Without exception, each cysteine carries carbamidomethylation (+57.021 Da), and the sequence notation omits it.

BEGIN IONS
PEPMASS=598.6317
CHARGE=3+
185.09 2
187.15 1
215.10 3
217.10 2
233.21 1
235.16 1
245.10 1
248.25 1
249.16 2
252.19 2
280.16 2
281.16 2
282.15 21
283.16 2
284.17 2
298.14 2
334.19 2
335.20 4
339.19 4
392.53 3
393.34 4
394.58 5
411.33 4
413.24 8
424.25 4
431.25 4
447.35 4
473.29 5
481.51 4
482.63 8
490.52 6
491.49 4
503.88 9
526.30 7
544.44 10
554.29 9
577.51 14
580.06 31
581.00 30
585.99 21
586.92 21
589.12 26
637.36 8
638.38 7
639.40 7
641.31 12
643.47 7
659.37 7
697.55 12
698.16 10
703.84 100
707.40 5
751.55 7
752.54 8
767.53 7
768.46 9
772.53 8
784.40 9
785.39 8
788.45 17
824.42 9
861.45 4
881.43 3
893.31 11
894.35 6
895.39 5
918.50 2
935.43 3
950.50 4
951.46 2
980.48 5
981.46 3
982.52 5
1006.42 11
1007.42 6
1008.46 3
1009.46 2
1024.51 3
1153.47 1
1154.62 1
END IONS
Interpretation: SGQSALYDALFSSQSPK[Label:13C(6)15N(2)]
Estimated confidence: 90%
Modified residues: a heavy SILAC label on K17 | Calculated mass: 1792.8723 Da | Error: +0.5 ppm | Cleavages seen: 8 of 16 | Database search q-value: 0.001 | Precursor neutral mass: 1792.873 Da | Stretches of unproven order: S1-A5, L6-Y7, D8-A9, S13-Q14, P16-K17
Fragment assignments: y2 (252.19); y3 (339.19); b5-H2O (413.24); b5 (431.25); b9²⁺ (447.35); b10²⁺ (503.88); b6-H2O (526.30); y10²⁺ or b6 (544.44); y5 (554.29); b11²⁺ (577.51); y6 (641.31); b7 (707.40); y7 (788.45); b9 (893.31); b9+i (894.35); b10 (1006.42); b10+i (1007.42); b11 (1153.47); b11+i (1154.62)

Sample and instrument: The sample originates from Homo sapiens. Sample conditions: strain: 293T; material: cell lysate; extract: streptavidin affinity purification. Cleavage enzyme: trypsin. Analysis was carried out on LTQ Orbitrap Velos. Expect fragment mass errors of up to 0.5 m/z.